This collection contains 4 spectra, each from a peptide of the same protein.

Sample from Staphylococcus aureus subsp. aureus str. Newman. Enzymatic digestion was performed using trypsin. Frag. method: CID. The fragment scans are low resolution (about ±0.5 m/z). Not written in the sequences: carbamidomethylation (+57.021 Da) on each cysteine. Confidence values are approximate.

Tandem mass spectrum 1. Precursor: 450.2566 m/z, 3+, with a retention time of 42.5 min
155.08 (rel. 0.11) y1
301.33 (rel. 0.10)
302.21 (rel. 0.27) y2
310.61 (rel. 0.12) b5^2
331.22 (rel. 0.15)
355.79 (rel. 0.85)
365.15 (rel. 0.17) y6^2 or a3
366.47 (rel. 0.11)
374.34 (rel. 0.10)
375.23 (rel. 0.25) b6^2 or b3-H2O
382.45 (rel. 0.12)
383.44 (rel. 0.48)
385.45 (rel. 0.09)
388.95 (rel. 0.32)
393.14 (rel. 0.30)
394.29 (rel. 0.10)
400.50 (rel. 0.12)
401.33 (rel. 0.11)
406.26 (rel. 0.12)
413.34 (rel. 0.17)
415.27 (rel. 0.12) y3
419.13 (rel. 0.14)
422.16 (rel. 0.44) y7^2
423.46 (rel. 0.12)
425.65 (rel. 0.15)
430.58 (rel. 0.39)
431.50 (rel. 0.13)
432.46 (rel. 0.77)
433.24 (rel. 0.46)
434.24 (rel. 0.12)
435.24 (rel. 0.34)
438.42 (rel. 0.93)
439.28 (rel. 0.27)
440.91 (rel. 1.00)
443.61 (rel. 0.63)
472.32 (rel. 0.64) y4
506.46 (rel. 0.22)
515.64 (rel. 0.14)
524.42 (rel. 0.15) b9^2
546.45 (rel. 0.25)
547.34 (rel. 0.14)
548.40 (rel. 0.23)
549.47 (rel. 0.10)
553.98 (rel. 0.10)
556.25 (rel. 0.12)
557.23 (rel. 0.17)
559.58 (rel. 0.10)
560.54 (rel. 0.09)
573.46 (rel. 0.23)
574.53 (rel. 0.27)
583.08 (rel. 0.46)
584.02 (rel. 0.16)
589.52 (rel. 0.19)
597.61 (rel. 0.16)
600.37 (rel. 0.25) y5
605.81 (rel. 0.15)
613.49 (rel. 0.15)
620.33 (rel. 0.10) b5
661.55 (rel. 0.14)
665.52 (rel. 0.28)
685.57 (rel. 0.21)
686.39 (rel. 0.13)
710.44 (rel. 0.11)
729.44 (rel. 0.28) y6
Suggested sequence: K(+8)QQLNEQGIFK(+8)
Confidence: secure, 99%
Alternatives: -

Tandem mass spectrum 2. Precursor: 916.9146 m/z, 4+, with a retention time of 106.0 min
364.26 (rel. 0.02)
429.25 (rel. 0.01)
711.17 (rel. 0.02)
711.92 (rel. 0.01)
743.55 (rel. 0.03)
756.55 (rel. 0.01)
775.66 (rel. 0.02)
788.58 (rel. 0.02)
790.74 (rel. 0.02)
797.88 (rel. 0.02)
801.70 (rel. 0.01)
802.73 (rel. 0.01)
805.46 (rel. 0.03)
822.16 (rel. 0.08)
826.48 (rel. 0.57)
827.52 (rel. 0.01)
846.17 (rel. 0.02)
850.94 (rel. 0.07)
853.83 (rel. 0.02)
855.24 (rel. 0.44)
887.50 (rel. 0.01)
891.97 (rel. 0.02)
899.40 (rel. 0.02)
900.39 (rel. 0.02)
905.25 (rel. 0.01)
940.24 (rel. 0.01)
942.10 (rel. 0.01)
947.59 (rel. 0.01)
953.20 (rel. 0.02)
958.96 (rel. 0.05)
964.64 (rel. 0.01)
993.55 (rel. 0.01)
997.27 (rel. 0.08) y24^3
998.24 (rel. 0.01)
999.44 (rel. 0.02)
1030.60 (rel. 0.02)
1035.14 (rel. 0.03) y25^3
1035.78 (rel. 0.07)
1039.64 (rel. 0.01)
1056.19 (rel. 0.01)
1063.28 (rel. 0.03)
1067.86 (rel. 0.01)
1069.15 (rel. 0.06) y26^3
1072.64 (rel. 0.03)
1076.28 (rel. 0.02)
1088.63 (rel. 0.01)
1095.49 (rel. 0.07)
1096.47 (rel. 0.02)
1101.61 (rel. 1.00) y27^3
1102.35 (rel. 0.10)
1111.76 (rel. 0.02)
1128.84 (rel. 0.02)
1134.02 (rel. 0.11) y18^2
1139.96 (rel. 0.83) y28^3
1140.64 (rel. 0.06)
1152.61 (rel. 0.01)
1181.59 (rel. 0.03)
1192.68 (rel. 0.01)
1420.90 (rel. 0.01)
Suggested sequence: TFDPTDDQGQFFDR(+10)GESYQPVIFYHDEHQK(+8)
Confidence: secure, 99%
Alternatives: -

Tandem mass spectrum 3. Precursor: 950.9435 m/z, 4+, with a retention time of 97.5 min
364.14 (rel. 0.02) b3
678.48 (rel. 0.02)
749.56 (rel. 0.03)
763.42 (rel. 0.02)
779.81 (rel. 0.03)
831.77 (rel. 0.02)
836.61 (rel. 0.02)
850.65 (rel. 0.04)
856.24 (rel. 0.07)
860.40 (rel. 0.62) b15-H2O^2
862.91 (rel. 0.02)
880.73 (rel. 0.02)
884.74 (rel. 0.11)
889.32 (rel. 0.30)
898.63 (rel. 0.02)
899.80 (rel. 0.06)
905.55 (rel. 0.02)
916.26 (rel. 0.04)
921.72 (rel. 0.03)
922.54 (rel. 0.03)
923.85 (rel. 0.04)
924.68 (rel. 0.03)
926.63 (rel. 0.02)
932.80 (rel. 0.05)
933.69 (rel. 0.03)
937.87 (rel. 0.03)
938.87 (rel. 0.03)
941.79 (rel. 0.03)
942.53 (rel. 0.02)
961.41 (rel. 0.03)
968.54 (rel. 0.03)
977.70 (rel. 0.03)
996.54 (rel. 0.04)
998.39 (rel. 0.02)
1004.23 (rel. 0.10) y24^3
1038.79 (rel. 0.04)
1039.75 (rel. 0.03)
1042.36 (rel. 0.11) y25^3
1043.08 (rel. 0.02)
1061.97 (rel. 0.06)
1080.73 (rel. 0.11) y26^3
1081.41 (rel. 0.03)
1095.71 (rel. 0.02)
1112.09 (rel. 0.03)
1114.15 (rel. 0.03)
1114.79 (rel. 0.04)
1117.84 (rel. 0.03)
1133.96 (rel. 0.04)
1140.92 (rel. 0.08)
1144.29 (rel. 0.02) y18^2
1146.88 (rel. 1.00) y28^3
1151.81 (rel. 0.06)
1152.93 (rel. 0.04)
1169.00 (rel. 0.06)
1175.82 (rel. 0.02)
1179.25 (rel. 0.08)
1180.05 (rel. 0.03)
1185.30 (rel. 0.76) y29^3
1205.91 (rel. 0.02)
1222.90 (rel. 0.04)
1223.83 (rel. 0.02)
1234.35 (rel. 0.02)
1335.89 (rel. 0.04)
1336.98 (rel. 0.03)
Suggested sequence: TFDPTDDQGQFFDR(+10)GESYQPVIFYHDEHQK(+8)K(+8)
Confidence: secure, 98%
Alternatives: -

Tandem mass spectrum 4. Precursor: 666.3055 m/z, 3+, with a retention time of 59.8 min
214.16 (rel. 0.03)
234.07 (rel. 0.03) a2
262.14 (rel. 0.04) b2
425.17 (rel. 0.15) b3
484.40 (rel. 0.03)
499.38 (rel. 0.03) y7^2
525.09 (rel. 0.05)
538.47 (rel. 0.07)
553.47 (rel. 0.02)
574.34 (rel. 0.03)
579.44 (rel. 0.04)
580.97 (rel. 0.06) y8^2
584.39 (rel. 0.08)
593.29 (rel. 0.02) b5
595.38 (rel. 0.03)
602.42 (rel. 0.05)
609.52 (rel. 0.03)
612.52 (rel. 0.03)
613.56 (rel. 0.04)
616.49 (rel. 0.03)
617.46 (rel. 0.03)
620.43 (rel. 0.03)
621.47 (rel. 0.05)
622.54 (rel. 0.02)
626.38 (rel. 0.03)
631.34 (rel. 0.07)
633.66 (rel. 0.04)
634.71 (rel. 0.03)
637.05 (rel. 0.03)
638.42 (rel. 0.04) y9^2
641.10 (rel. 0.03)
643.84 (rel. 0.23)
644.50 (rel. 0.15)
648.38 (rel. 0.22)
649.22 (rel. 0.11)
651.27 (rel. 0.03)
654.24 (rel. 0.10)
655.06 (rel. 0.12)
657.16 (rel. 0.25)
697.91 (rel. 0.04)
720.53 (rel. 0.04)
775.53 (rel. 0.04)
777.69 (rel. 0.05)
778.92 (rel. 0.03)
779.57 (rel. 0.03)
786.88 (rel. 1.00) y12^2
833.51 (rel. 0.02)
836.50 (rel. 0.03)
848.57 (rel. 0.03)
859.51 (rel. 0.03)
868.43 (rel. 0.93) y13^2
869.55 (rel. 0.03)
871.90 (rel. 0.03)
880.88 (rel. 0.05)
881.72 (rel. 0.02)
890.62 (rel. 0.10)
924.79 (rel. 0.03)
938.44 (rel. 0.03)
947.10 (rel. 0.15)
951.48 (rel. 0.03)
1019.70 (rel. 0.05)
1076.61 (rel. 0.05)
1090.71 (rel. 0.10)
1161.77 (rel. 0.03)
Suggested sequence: NFYPAEDYHQDYYK(+8)K(+8)
Confidence: secure, 99%
Alternatives: -

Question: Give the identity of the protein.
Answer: Peptide methionine sulfoxide reductase MsrA 2 (msrA2, P65445).

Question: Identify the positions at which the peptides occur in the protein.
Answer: TFDPTDDQGQFFDRGESYQPVIFYHDEHQK (78-107), TFDPTDDQGQFFDRGESYQPVIFYHDEHQKK (78-108), KQQLNEQGIFK (114-124), NFYPAEDYHQDYYKK (136-150).

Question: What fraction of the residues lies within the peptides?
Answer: Sequence coverage: 57/177 residues, 32%.